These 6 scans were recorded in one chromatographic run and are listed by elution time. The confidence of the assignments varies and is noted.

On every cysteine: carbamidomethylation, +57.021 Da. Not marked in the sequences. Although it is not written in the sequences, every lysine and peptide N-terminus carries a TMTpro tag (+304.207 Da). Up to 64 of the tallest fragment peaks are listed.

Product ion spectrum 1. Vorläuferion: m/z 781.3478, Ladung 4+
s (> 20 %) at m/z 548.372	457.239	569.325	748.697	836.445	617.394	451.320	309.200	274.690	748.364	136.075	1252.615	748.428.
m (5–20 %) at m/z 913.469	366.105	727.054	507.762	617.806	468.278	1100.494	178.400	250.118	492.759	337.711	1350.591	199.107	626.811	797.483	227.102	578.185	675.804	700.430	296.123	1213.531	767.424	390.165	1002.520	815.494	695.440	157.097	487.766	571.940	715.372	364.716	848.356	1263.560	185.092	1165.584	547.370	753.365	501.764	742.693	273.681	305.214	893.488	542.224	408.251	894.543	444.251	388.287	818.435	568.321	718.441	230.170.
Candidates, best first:
1) YTPTS(+79.97)PS(+79.97)YSPSSPEYTPTS(+79.97)PK - 70%
2) YTPTS(+79.97)PSYS(+79.97)PSSPEYTPTS(+79.97)PK - 20%
The doubt is over which residue is modified.
Labelled peaks under the best match:
136.075 Y immonium
157.097 internal SP-CO
185.092 internal SP
199.107 internal TP
227.102 internal PE
274.690 y2++
305.214 tag ion
309.200 y3-H3PO4++
366.105 internal PTS(+79.97)
390.165 internal PEY
408.251 y5-H3PO4++
451.320 y1+
457.239 y5++
468.278 b1+
507.762 y6++
548.372 y2+
569.325 b2+
617.394 y3-H3PO4+
715.372 y3+
718.441 y4-H3PO4+
767.424 b4+
815.494 y5-H3PO4+
836.445 b5-H3PO4+
913.469 y5+
1100.494 b7-H3PO4+
1263.560 b8-H3PO4+
1350.591 b9-H3PO4+

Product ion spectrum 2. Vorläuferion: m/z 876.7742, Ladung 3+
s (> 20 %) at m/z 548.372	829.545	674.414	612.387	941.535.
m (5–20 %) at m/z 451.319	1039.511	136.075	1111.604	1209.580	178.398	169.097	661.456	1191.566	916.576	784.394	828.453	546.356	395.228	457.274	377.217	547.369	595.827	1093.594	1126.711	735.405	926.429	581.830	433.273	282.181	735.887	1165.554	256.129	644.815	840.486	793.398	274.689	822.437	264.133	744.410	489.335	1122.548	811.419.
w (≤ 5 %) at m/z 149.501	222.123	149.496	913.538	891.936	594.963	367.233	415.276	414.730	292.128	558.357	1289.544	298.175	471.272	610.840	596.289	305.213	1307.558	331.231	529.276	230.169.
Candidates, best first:
1) ALS(+79.97)SGGS(+79.97)ITS(+79.97)PPLSPALPK - 40%
2) ALS(+79.97)S(+79.97)GGSITS(+79.97)PPLSPALPK - 35%
3) ALSS(+79.97)GGS(+79.97)ITS(+79.97)PPLSPALPK - 15%
The doubt is over which residue is modified.
Labelled peaks under the best match:
169.097 internal PA
256.129 internal SPA
274.689 y2++
282.181 internal PAL
298.175 internal PLS
305.213 tag ion
331.231 y3++
395.228 internal PPLS
415.276 y5++
451.319 y1+
489.335 b2+
548.372 y2+
558.357 b3-H3PO4+
612.387 y9++
661.456 y3+
829.545 y5+
916.576 y6+
926.429 b7-H3PO4+
1039.511 b8-H3PO4+
1126.711 y8+
1307.558 b10-H3PO4+

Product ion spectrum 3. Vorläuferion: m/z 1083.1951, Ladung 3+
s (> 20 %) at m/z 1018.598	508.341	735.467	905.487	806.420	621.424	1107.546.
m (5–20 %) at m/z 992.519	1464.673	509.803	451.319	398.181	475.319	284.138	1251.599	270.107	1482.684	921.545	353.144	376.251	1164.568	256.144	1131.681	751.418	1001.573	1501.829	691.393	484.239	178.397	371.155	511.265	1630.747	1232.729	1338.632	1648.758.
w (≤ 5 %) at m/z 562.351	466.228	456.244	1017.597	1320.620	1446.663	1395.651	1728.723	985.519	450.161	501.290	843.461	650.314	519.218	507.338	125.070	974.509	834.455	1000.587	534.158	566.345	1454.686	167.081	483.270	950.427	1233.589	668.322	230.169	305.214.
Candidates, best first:
1) AVSEDVSN(+0.98)GS(+79.97)SGSPSPGDTLPWNLGK - 90%
Labelled peaks:
256.144 internal PW-CO
270.107 internal PGD
284.138 internal PW
305.214 tag ion
371.155 internal PGDT
376.251 b1+
398.181 internal PWN
451.319 y1+
475.319 b2+
484.239 internal PGDTL
501.290 y6-NH3++
508.341 y2+
509.803 y6++
511.265 internal LPWN
562.351 b3+
566.345 y7++
621.424 y3+
691.393 b4+
735.467 y4+
751.418 y11++
806.420 b5+
834.455 y13-H2O++
843.461 y13++
905.487 b6+
921.545 y5+
974.509 b7-H2O+
992.519 b7+
1001.573 y6-NH3+
1018.598 y6+
1107.546 b8+
1131.681 y7+
1164.568 b9+
1232.729 y8+
1233.589 b10-H3PO4+
1320.620 b11-H3PO4+
1464.673 b13-H3PO4+
1501.829 y11+
1648.758 b15-H3PO4+
1728.723 b15-H2O+

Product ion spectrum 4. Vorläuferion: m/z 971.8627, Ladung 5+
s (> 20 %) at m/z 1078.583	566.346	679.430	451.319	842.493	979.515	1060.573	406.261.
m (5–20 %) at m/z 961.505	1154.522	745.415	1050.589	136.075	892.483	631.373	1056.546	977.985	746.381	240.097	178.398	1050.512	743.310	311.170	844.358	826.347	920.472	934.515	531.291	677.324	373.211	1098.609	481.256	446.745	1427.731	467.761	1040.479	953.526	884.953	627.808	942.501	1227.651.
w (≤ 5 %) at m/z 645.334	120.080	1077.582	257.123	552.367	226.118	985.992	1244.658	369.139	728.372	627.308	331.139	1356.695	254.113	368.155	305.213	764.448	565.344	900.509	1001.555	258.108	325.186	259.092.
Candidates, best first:
1) TPQNFSVPS(+79.97)PGPLNTPVNPSSVMS(+79.97)PAGSSQAEEQQYLDK at M+1 - 25%
2) TPQNFSVPS(+79.97)PGPLNT(+79.97)PVNPSSVMSPAGSSQAEEQQYLDK at M+1 - 20%
3) TPQNFSVPS(+79.97)PGPLNTPVNPSS(+79.97)VMSPAGSSQAEEQQYLDK at M+1 - 10%
4) TPQNFSVPS(+79.97)PGPLNTPVNPS(+79.97)SVMSPAGSSQAEEQQYLDK at M+1 - 10%
The doubt is over which residue is modified.
Labelled peaks under the best match:
120.080 F immonium
136.075 Y immonium
226.118 internal PQ
240.097 internal EQ-H2O
257.123 internal QQ
258.108 internal EQ
259.092 internal EE
305.213 tag ion
311.170 internal PVN
325.186 internal PLN
406.261 b1+
451.319 y1+
566.346 y2+
631.373 b3+
679.430 y3+
745.415 b4+
842.493 y4+
892.483 b5+
953.526 y5-NH3+
961.505 b6-H2O+
977.985 y15++
979.515 b6+
1050.589 a7+
1060.573 b7-H2O+
1078.583 b7+
1098.609 y6+
1227.651 y7+
1244.658 b9-H3PO4+
1356.695 y8+
1427.731 y9+

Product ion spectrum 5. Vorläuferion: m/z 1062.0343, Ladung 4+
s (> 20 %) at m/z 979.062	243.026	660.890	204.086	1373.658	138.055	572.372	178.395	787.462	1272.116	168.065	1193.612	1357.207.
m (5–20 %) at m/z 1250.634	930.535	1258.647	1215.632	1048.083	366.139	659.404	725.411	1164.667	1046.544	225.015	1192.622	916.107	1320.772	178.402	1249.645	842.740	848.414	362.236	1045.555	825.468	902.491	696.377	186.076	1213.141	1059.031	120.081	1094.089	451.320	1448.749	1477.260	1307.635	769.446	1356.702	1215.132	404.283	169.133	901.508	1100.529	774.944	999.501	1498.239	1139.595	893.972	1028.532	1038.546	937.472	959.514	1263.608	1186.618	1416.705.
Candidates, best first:
1) GPLSQNGSFGPSPVSGGECS(+79.97)PPLTVEPPVRPLSATLNR at M+2 - 50%
2) GPLSQN(+0.98)GSFGPSPVS(+79.97)GGECSPPLTVEPPVRPLSATLNR at M+1 - 40%
Labelled peaks under the best match:
120.081 F immonium
362.236 b1+
572.372 b3+
659.404 b4+
660.890 y12++
725.411 y13++
769.446 b5-H2O+
774.944 y14++
787.462 b5+
825.468 y15++
901.508 b6+
930.535 y17++
937.472 y26+++
979.062 y18++
1028.532 b8-NH3+
1045.555 b8+
1186.618 y22-H3PO4++
1192.622 b9+
1215.132 y23-H3PO4++
1215.632 y23-H3PO4++ M+1
1249.645 b10+
1258.647 y24-H3PO4++
1307.635 y24++
1320.772 y12+
1356.702 y26-H3PO4++
1357.207 y26-H3PO4++ M+1
1416.705 b12-NH3+
1448.749 y28-H3PO4++
1477.260 y29-H3PO4++

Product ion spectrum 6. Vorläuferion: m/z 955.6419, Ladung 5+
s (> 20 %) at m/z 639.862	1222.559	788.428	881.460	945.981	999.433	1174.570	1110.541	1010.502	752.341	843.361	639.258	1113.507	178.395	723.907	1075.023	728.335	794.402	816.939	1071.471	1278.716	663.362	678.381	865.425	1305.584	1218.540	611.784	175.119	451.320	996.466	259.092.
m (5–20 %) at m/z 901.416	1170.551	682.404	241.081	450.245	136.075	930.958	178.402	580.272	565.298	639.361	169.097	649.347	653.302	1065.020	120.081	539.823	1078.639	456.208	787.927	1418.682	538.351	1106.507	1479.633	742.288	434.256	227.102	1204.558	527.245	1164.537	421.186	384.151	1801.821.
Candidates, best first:
1) KEPDAEPAEGEEEEAQPAATDAPNGDLT(+79.97)PEMILSMMDR at M+1 - 99%
Labelled peaks:
169.097 internal PA
175.119 y1+
227.102 internal EP
241.081 internal EE-H2O
259.092 internal EE
384.151 internal PNGD
421.186 y3+
456.208 internal PAATD
527.245 internal PAATDA
539.823 b4++
611.784 y10++
639.258 y5+
639.862 b6++
653.302 y11-H3PO4++
723.907 b8++
752.341 y6+
788.428 b9++
816.939 b10++
865.425 y7+
881.460 b11++
901.416 y16-H3PO4++
945.981 b12++
996.466 y8+
1010.502 b13++
1075.023 b14++
1078.639 b4+
1110.541 b15++
1164.537 y22-H3PO4++
1174.570 b16++
1204.558 y10-H2O+
1222.559 y10+
1278.716 b6+
1418.682 y12-H3PO4+
1801.821 y16-H3PO4+

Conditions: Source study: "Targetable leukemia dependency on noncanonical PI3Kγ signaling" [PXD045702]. Taxon: Homo sapiens. Experimental condition: extract: phosphopeptide enrichment (Fe-NTA). Proteolysis: trypsin. Fragmentation: HCD; instrument: Orbitrap Fusion Lumos.